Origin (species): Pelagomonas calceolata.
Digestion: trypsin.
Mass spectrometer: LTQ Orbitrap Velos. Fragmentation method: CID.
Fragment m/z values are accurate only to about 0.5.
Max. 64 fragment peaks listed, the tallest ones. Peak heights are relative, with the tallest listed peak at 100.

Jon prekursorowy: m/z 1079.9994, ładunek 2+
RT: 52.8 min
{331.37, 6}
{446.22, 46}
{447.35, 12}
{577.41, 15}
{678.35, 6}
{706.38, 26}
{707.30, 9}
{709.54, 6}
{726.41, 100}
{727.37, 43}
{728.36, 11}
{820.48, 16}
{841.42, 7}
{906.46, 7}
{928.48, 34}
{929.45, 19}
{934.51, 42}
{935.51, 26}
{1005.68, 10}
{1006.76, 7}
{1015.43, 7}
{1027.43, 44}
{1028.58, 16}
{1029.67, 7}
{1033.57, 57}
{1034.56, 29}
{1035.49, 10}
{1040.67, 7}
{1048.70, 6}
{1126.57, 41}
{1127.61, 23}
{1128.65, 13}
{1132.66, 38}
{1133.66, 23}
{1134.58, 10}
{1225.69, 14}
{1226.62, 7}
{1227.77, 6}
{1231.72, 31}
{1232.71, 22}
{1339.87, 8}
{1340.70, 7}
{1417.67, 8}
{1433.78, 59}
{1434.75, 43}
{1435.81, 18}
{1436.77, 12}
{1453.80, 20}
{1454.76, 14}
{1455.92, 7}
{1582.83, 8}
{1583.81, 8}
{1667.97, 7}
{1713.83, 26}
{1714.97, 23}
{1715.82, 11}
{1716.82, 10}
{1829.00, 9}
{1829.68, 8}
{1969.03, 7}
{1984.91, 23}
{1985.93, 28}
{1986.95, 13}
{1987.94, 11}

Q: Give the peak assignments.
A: 726.41: y6 | 841.42: y7 | 928.48: y8 | 1027.43: y9 | 1126.57: y10 | 1225.69: y11 | 1339.87: y12 | 1453.80: y13 | 1582.83: y14 | 1713.83: y15 | 1829.00: y16 | 331.37: b1 | 446.22: b2 | 577.41: b3 | 706.38: b4 | 820.48: b5 | 934.51: b6 | 1033.57: b7 | 1132.66: b8 | 1231.72: b9 | 1433.78: b11 | 1667.97: b13 | 1984.91: b16 | 1015.43: b7-18 | 678.35: a4 | 906.46: a6 | 1005.68: a7 | 447.35: b2 isotope | 707.30: b4 isotope | 727.37: y6 isotope | 929.45: y8 isotope | 935.51: b6 isotope | 1028.58: y9 isotope | 1034.56: b7 isotope | 1127.61: y10 isotope | 1133.66: b8 isotope | 1226.62: y11 isotope | 1232.71: b9 isotope | 1340.70: y12 isotope | 1434.75: b11 isotope | 1454.76: y13 isotope | 1583.81: y14 isotope | 1714.97: y15 isotope | 1985.93: b16 isotope

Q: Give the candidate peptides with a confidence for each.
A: (+229.16)-TDMENNVVVSDYAAMDR
Certainty: almost certain